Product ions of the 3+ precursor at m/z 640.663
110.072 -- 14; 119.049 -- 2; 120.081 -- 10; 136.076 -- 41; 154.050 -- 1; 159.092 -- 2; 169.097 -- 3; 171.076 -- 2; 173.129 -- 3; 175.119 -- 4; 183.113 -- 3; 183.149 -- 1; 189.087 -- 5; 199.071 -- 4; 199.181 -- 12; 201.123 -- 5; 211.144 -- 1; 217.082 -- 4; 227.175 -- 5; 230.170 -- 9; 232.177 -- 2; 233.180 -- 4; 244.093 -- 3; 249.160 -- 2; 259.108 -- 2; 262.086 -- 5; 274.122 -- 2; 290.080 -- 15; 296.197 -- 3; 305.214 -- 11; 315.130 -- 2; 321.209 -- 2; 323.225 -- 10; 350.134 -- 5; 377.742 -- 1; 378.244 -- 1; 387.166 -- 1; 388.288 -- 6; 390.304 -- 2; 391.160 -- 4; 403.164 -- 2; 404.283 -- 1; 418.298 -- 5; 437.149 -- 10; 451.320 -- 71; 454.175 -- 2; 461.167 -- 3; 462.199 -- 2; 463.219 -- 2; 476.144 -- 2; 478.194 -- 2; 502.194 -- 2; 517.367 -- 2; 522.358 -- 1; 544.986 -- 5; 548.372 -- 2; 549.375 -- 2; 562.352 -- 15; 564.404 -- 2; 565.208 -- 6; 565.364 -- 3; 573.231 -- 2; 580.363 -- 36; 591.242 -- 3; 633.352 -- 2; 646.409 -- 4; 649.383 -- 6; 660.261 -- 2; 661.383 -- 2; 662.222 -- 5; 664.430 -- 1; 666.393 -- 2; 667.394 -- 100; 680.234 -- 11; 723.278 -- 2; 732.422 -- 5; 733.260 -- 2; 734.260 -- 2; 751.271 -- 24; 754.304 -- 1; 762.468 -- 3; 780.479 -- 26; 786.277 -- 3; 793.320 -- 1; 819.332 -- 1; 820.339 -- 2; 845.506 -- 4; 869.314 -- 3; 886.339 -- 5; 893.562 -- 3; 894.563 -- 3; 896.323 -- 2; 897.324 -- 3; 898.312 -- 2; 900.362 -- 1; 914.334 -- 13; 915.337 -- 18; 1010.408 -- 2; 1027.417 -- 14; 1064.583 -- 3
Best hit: C(cam)EFQDAYLLISEK(tmtpro) (0.99)
Modified residues: carbamidomethylation on C1 and a TMTpro tag on K13 | Molecular formula: C80[13C]7H135N17[15N]2O27S | Theoretical neutral mass: 1918.9671 Da | Protein match: 60 kDa heat shock protein, mitochondrial (HSPD1, A0A9F2RBB2) | Residues: 237-249 | Protein's organism: Python bivittatus | Residues the ladder does not order: C1-E2
Annotated peaks: 451.320 [y1], 580.363 [y2], 667.394 [y3], 780.479 [y4], 893.562 [y5], 290.080 [b2], 437.149 [b3], 565.208 [b4], 680.234 [b5], 751.271 [b6], 914.334 [b7], 1027.417 [b8], 562.352 [y2-H2O], 649.383 [y3-H2O], 762.468 [y4-H2O], 662.222 [b5-H2O], 733.260 [b6-H2O], 896.323 [b7-H2O], 262.086 [a2], 723.278 [a6], 886.339 [a7], 173.129 [internal-IS-CO], 183.113 [internal-IS-H2O], 189.087 [internal-SE-CO], 199.071 [internal-SE-H2O], 199.181 [internal-LL-CO], 201.123 [internal-IS], 217.082 [internal-SE], 227.175 [internal-LL], 244.093 [internal-QD], 315.130 [internal-QDA], 350.134 [internal-DAY], 391.160 [internal-FQD], 462.199 [internal-FQDA], 463.219 [internal-DAYL], 478.194 [internal-QDAY], 120.081 [immonium F], 136.076 [immonium Y], 305.214 [cleaved tag], 894.563 [y5 M+1]

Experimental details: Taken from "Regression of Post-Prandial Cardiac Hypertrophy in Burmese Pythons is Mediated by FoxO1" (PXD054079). Taxon: Python bivittatus. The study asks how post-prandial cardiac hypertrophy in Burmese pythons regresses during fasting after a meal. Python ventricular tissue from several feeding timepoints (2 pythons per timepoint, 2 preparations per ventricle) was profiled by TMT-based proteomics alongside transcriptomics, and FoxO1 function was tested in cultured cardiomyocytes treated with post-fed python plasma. Recorded for this sample: material: heart ventricle tissue; mixed: pooled feeding timepoints (TMT multiplex). Cleaved with trypsin. Spectra were acquired on Q Exactive HF-X. Note that fragments of known charge are reported as if singly charged.